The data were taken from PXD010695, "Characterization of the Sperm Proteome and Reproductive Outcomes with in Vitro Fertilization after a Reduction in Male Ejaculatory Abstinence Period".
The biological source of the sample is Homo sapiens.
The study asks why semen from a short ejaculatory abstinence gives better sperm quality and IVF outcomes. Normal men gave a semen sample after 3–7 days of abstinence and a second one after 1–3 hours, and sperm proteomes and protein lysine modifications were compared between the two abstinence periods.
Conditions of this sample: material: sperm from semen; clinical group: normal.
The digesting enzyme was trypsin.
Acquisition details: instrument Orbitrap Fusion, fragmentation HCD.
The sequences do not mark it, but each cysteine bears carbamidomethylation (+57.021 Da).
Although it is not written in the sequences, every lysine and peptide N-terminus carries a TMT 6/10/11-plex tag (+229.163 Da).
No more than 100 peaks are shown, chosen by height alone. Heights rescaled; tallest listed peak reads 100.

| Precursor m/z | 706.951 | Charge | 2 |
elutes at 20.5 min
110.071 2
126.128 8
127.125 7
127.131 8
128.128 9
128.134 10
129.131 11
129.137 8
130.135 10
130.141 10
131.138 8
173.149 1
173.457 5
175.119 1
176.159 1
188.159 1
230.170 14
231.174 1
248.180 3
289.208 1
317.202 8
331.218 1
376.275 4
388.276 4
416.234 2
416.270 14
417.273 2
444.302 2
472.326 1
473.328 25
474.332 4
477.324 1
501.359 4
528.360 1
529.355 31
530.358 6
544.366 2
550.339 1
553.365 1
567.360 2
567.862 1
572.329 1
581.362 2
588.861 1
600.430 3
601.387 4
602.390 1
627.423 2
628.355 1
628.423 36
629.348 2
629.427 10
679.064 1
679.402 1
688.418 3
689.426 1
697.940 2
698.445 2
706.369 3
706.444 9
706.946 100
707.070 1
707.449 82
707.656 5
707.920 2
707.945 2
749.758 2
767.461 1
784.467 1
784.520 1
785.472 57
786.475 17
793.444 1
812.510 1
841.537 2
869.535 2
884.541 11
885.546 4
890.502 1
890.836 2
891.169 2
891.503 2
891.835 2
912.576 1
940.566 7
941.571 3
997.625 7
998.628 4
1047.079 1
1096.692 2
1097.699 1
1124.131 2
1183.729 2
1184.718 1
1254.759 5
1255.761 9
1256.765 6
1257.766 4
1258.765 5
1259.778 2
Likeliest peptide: SVIVPSGAPK
Probability: 99%
Modifications: only the fixed ones; Theoretical neutral mass: 1411.8804 Da; Taxon: Homo sapiens
Fragment assignments: 126.13 reporter ion, 127.13 reporter ion, 127.13 reporter ion, 128.13 reporter ion, 128.13 reporter ion, 129.13 reporter ion, 129.14 reporter ion, 130.14 reporter ion, 130.14 reporter ion, 131.14 reporter ion, 230.17 intact tag, 231.17 intact tag isotope, 289.21 a1, 317.20 b1, 376.28 y1, 388.28 a2, 416.27 b2, 417.27 b2 isotope, 473.33 y2, 474.33 y2 isotope, 501.36 a3, 529.36 b3, 530.36 b3 isotope, 544.37 y3, 600.43 a4, 601.39 y4, 602.39 y4 isotope, 628.42 b4, 629.43 b4 isotope, 688.42 y5, 689.43 y5 isotope, 697.94 p-H2O 2+, 698.45 p-H2O 2+ isotope, 706.95 p 2+, 707.45 p 2+ isotope, 707.95 p 2+ 2nd isotope, 767.46 y6-H2O, 785.47 y6, 786.48 y6 isotope, 812.51 b6, 841.54 a7, 869.54 b7, 884.54 y7, 885.55 y7 isotope, 912.58 a8, 940.57 b8, 941.57 b8 isotope, 997.63 y8, 998.63 y8 isotope, 1096.69 y9, 1097.70 y9 isotope